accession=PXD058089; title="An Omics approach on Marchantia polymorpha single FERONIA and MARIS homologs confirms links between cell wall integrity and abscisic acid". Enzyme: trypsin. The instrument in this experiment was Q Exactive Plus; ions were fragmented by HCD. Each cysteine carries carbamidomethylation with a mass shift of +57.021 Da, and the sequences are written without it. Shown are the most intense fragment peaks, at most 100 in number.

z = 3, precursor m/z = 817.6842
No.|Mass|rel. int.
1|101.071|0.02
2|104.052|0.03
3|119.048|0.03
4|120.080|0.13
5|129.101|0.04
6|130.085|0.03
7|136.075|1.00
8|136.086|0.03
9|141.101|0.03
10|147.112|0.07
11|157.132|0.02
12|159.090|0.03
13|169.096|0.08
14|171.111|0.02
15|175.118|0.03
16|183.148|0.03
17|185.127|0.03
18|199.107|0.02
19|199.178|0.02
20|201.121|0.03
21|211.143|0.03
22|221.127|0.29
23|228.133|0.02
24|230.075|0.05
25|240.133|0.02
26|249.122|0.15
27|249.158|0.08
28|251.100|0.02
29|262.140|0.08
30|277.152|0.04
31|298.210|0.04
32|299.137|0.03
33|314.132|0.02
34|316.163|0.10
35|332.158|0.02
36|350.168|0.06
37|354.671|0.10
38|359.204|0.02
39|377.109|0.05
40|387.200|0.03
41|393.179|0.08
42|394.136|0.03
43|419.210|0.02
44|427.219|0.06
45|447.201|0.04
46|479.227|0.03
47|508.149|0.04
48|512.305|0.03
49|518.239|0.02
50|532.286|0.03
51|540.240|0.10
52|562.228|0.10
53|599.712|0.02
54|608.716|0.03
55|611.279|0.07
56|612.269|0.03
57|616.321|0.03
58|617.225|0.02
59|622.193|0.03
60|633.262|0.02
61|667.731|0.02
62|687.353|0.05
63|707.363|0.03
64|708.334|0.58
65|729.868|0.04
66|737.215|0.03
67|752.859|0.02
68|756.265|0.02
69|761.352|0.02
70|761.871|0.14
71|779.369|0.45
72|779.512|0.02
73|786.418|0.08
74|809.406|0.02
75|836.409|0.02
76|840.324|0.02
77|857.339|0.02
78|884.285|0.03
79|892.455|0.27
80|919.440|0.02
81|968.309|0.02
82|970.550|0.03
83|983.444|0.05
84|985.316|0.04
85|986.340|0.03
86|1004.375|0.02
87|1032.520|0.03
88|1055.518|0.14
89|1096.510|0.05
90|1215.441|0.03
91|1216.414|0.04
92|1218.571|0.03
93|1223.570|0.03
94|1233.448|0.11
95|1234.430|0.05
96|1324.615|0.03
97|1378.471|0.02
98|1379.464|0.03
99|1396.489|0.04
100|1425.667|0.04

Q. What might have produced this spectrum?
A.
1. TFTFDNMM[Oxidation]NDYYIAPAFMDK [95%]

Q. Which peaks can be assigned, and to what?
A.
147.112 → y1
262.140 → y2
393.179 → y3
540.240 → y4
611.279 → y5
708.334 → y6
354.671 → y6²⁺
779.369 → y7
892.455 → y8
1055.518 → y9
1218.571 → y10
249.122 → b2
350.168 → b3
612.269 → b5
857.339 → b7
1004.375 → b8
1233.448 → b10
129.101 → y1-H2O
130.085 → y1-NH3
761.352 → y7-H2O
332.158 → b3-H2O
479.227 → b4-H2O
840.324 → b7-NH3
1215.441 → b10-H2O
1216.414 → b10-NH3
221.127 → a2
141.101 → AP-CO internal
157.132 → IA-CO internal
169.096 → AP internal
185.127 → IA internal
230.075 → DN internal
240.133 → APA internal
249.158 → YI-CO internal
277.152 → YI internal
316.163 → PAF internal
377.109 → M[Oxidation]ND internal
387.200 → APAF internal
447.201 → PAFM internal
508.149 → DNMM[Oxidation] internal
562.228 → PAFMD internal
104.052 → Imm-M
120.080 → Imm-F
136.075 → Imm-Y